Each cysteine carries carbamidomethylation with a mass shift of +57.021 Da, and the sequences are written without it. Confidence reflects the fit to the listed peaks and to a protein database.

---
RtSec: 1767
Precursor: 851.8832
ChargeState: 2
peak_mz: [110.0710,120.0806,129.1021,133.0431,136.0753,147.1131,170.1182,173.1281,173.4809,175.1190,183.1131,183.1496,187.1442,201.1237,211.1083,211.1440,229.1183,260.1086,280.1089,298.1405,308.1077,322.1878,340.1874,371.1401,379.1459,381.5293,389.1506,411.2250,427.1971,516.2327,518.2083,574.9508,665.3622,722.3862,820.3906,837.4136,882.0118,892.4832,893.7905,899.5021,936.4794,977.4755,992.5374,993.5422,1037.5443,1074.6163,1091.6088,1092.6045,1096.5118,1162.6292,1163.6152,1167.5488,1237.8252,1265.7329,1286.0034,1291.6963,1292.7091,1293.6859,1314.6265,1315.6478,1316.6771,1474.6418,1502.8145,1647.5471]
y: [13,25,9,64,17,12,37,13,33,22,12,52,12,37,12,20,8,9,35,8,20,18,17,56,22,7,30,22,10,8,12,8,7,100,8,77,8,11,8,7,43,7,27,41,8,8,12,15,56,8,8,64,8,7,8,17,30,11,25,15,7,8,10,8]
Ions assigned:
722.3862 y5
837.4136 y6
133.0431 Imm-C(cam)
1167.5488 y9
371.1401 b3-H2O
1096.5118 y8
936.4794 y7
201.1237 a2
389.1506 b3
1314.6265 y10
120.0806 Imm-F
175.1190 y1
379.1459 CFA internal
308.1077 CF internal
322.1878 y2
211.1083 b2-H2O
518.2083 b4-H2O
260.1086 VC internal
229.1183 b2
516.2327 DGK(hib)E internal
1474.6418 y11
820.3906 y6-NH3
665.3622 y4
Candidates, best first:
#1 EVCFACVDGK(hib)EFR, probability 90%
Mods: hydroxyisobutyrylation on K10; Theoretical neutral mass: 1701.7491 Da; Error: +1.6 ppm; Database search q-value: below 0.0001

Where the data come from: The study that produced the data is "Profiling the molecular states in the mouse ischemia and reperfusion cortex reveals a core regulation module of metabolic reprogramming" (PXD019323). The sample analysed here came from Mus musculus. Digestion of the proteins employed trypsin. Tandem mass spectra were obtained on Q Exactive Plus by means of HCD fragmentation.